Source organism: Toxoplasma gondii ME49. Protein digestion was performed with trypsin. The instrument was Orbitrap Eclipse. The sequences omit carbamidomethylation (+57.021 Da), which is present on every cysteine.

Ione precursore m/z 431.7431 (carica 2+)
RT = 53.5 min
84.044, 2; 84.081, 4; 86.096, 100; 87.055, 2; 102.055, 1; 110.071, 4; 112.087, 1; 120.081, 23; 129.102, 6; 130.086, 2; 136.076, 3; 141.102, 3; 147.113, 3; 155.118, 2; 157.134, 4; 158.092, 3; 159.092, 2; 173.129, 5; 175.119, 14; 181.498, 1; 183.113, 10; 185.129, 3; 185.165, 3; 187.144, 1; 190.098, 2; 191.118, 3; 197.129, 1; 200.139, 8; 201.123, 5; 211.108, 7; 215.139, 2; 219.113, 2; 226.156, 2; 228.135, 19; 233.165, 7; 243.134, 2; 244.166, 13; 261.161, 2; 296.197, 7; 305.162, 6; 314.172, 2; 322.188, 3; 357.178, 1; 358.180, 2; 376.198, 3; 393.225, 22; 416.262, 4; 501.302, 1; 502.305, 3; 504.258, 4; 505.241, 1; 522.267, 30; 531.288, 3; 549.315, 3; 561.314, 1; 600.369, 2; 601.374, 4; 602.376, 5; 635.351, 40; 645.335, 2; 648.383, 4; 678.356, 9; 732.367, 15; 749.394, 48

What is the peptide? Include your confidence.
#1 INIEAFR | 0.99

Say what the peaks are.
86.10: immonium L/I, 749.39: y6, 635.35: y5, 522.27: y4, 120.08: immonium F, 393.23: y3, 228.14: b2, 732.37: y6-NH3, 175.12: y1, 200.14: a2, 211.11: b2-NH3, 305.16: y2-NH3, 504.26: y4-H2O, 322.19: y2, 158.09: y1-NH3, 376.20: y3-NH3, 191.12: internal AF-CO, 314.17: internal IEA, 215.14: internal IE-CO, 243.13: internal IE, 219.11: internal AF, 87.06: immonium N, 84.04: immonium E-H2O, 505.24: y4-NH3, 357.18: internal NIE, 102.06: immonium E, 112.09: immonium R-NH3